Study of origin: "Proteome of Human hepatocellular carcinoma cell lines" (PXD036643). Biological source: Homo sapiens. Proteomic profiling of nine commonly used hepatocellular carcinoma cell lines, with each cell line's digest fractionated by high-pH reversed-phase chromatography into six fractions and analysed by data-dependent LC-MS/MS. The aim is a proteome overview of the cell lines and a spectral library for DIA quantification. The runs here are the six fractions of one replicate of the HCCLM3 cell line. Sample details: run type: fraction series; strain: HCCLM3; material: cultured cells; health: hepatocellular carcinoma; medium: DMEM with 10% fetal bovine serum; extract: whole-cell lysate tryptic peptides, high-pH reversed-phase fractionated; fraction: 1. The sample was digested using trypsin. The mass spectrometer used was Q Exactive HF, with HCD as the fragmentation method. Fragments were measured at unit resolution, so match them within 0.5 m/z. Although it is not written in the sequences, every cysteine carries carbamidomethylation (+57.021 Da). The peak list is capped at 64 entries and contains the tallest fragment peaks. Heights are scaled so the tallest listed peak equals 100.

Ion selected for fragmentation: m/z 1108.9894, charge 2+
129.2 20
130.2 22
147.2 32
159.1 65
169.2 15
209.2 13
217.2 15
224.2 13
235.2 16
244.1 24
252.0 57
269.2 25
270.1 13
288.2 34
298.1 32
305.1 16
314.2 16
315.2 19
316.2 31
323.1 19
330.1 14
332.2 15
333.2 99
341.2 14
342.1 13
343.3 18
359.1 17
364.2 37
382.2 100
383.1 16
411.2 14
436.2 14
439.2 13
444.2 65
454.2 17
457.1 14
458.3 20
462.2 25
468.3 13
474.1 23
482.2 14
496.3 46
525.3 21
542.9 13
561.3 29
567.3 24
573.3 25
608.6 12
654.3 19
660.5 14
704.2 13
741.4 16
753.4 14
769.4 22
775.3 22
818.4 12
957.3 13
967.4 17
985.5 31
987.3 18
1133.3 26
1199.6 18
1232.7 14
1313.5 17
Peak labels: 129.2 = y1-H2O, 130.2 = y1-NH3, 147.2 = y1, 159.1 = imm W, 217.2 = a2, 315.2 = y2-H2O, 316.2 = y2-NH3, 333.2 = y2, 364.2 = b3-H2O, 382.2 = b3, 383.1 = b3 isotope, 462.2 = y3, 468.3 = a4, 496.3 = b4, 542.9 = b10^2, 561.3 = y4, 567.3 = b5, 654.3 = b6, 660.5 = y5, 741.4 = a7, 769.4 = b7, 775.3 = y6, 967.4 = b9-H2O, 985.5 = b9, 1199.6 = b11, 1232.7 = y10
Proposed peptide: LMHNASDSEVDQDDVVEWK (confidence 99%)
Error: -2.2 ppm; Intensity explained: 51%; Backbone bonds with an ion: 14 of 18; Protein: Activity-dependent neuroprotector homeobox protein (ADNP, Q9H2P0); Taxon: Homo sapiens; Order taken from the database: L1-H3, S8-E9, Q12-D13